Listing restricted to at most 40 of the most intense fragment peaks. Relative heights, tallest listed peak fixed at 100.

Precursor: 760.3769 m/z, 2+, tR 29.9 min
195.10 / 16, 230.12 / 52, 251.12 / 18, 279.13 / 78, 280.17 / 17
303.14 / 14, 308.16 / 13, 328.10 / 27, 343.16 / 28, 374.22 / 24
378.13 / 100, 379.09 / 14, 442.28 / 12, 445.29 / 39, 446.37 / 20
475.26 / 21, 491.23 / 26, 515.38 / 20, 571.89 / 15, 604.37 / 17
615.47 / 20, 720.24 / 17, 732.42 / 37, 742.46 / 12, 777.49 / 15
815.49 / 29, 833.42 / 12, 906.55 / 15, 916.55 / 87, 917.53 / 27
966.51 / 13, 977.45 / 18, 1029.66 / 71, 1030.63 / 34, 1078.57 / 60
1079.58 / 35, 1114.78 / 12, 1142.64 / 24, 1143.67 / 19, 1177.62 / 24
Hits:
* DNLVTAEEGTTLEK [99%]
Modified residues: none
Monoisotopic mass: 1518.7413 Da
Precursor mass error: -1.4 ppm
Matched intensity: 24%
Cleavages seen: 6 of 13
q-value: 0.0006
Neutral mass: 1518.739 Da
Order not shown by the fragments: D1-N2, E8-K14
Marked peaks: 1078.57 y10 | 230.12 b2 | 1079.58 y10 13C | 343.16 b3 | 1177.62 y11 | 515.38 a5 | 977.45 y9 | 906.55 y8 | 777.49 y7 | 442.28 b4

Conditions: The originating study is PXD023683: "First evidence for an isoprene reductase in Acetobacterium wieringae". Sample conditions: organism: enrichment culture (Acetobacterium wieringae and Comamonas sp.); material: cells; medium: H2/bicarbonate minimal medium; treatment: no isoprene; time: 10 days. The proteins underwent trypsin digestion. Precursors were fragmented using HCD; instrument: Orbitrap Fusion Lumos. The fragment scans are low resolution (about ±0.5 m/z).